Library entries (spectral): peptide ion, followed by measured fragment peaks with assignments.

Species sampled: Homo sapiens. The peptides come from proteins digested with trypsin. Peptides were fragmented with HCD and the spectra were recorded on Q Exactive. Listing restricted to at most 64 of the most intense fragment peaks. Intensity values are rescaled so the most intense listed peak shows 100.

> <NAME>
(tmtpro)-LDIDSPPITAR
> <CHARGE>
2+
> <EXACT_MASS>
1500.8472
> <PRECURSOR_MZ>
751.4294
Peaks
101.071 <4>
102.055 <3>
110.071 <22>
112.087 <3> "immonium R-NH3"
116.071 <4>
120.081 <16>
136.076 <9>
157.097 <3> "int. SP-CO"
158.092 <5> "y1-NH3"
159.092 <4>
173.092 <3> "int. TA"
175.119 <25> "y1"
183.149 <3>
185.092 <4> "int. SP"
230.170 <12>
232.177 <3>
233.180 <4>
246.156 <10> "y2"
282.144 <3> "int. SPP"
305.213 <12> "cleaved tag"
308.196 <5> "int. PPI"
330.177 <3> "y3-NH3"
347.203 <5> "y3"
362.235 <3>
390.303 <9> "a1"
391.234 <4>
409.244 <3> "int. PPIT"
418.298 <15> "b1"
451.319 <7>
475.319 <5>
480.282 <3> "int. PPITA"
497.308 <3>
533.325 <19> "b2"
547.338 <5>
548.342 <6>
557.341 <4> "y5"
594.360 <7>
637.366 <14> "y6-NH3"
645.425 <3>
646.409 <4> "b3"
654.392 <25> "y6"
661.429 <3>
697.398 <4>
711.415 <4>
723.414 <4> "y7-H2O"
724.397 <4> "y7-NH3"
741.424 <100> "y7"
761.435 <18> "b4"
830.456 <9> "b5-H2O"
848.467 <14> "b5"
856.450 <5> "y8"
969.535 <26> "y9"
1084.562 <9> "y10"
1323.697 <4>
1324.694 <4>
1326.702 <3>
1327.712 <4>
1328.718 <5>
1329.715 <7>
1340.718 <8>
1341.718 <18>
1344.729 <12>
1345.731 <16>
1346.734 <19>
How sure: very high, 99%

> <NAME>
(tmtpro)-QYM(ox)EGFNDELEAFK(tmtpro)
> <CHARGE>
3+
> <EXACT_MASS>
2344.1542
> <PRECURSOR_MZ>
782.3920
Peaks
102.055 <13> "immonium E"
120.081 <94> "immonium F"
136.076 <20> "immonium Y"
177.102 <11> "int. GF-CO"
185.055 <4>
197.128 <7>
201.087 <4> "int. EA"
205.097 <7> "int. GF"
215.139 <11> "int. EL-CO"
225.123 <5> "int. EL-H2O"
230.077 <19> "int. ND"
230.170 <16>
233.180 <11>
243.134 <16> "int. EL"
245.077 <14> "int. DE"
262.118 <8> "int. FN"
277.085 <6> "int. M(ox)E"
305.214 <19> "cleaved tag"
342.093 <6>
359.119 <13> "int. NDE"
372.190 <17>
377.145 <7> "int. FND"
388.288 <7>
404.711 <5>
405.278 <9> "a1"
433.226 <11>
433.273 <64> "b1"
434.167 <5> "int. GFND"
436.710 <11>
450.318 <6>
451.320 <100> "y1"
456.216 <4>
465.221 <14>
528.172 <4>
545.198 <5>
546.181 <4>
563.209 <4>
568.341 <16> "a2"
596.336 <62> "b2"
597.385 <4>
598.388 <70> "y2"
612.781 <4>
621.291 <6>
653.291 <8>
669.425 <51> "y3"
679.373 <16> "b3-CH4SO"
743.371 <39> "b3"
776.410 <10>
780.454 <6> "y4-H2O"
798.467 <24> "y4"
808.415 <15> "b4-CH4SO"
844.415 <4> "a4"
865.437 <13> "b5-CH4SO"
872.413 <27> "b4"
875.478 <10>
911.552 <8> "y5"
929.435 <36> "b5"
984.510 <6>
988.563 <5>
1012.505 <6> "b6-CH4SO"
1048.509 <6> "a6"
1076.503 <14> "b6"
1190.546 <5> "b7"
1434.614 <4> "b9"
How sure: very high, 99%

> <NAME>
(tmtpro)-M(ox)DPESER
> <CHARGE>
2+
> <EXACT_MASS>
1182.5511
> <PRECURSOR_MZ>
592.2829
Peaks
102.055 <3> "immonium E"
110.072 <2>
112.087 <3> "immonium R-NH3"
115.087 <2>
116.071 <2>
136.076 <1>
158.093 <3> "y1-NH3"
161.776 <2>
175.119 <21> "y1"
189.087 <2> "int. ES-CO"
199.108 <2> "int. PE-CO"
217.082 <3> "int. ES"
226.119 <2>
227.103 <4> "int. PE"
230.170 <3>
239.095 <1>
269.125 <2>
276.216 <3>
285.010 <1>
287.135 <2> "y2-NH3"
303.020 <1>
304.161 <2> "y2"
305.214 <2> "cleaved tag"
314.134 <2> "int. PES"
355.070 <2>
356.157 <1>
374.167 <4> "y3-NH3"
388.250 <1>
391.194 <13> "y3"
399.163 <1>
405.278 <2>
443.179 <1> "int. PESE"
445.204 <3>
449.268 <7>
503.279 <31> "b2-CH4SO"
517.264 <1>
524.274 <1>
530.258 <2>
546.215 <1>
557.259 <2>
559.782 <2>
560.284 <29> "precursor-CH4SO++"
567.277 <8> "b2"
574.247 <5>
581.267 <1>
584.772 <1>
585.263 <2>
599.279 <3> "y5-H2O"
600.262 <6> "y5-NH3"
615.274 <6>
617.289 <100> "y5"
729.374 <3> "b4-CH4SO"
732.319 <2> "y6"
890.396 <2>
941.398 <1>
945.419 <2>
946.414 <2>
947.419 <2>
958.424 <3>
959.423 <10>
962.436 <8>
963.438 <9>
964.443 <14>
1027.434 <2>
How sure: high, 95%